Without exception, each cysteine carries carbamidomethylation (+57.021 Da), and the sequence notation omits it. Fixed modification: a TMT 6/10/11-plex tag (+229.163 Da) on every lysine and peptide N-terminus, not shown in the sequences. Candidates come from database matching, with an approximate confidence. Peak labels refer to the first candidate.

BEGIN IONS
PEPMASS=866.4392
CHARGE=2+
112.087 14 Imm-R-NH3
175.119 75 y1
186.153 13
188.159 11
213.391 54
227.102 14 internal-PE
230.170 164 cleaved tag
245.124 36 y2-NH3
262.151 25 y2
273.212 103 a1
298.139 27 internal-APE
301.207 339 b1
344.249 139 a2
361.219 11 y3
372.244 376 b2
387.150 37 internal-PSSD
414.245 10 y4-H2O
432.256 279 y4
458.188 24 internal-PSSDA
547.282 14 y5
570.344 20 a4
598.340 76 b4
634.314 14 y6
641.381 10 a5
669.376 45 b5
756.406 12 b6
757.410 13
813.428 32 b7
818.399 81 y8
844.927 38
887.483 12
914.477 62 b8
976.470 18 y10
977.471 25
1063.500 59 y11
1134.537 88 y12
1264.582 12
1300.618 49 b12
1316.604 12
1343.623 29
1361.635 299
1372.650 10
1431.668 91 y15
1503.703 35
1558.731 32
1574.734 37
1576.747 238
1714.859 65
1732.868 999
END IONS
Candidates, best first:
#1 AAPEASGTPSSDAVSR: 99%
Chemical formula: C68[13C]4H119N20[15N]O28
Share of listed intensity explained: 55%
Backbone bonds with an ion: 13 of 15
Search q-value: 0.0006
From protein: Coronin-1A (CORO1A, P31146)
Location: 417-432
Organism: Homo sapiens
Measured neutral mass: 1730.864 Da

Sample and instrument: The sample comes from Homo sapiens. The sample: material: esophageal biopsy; multiplexed: Barrett's esophagus, paired adjacent normal and non-Barrett's control biopsies. The sample was digested using trypsin. Spectra were acquired on Q Exactive HF-X. These are deconvoluted peaks, so an ion of higher charge, the precursor included, can appear at its 1+ m/z.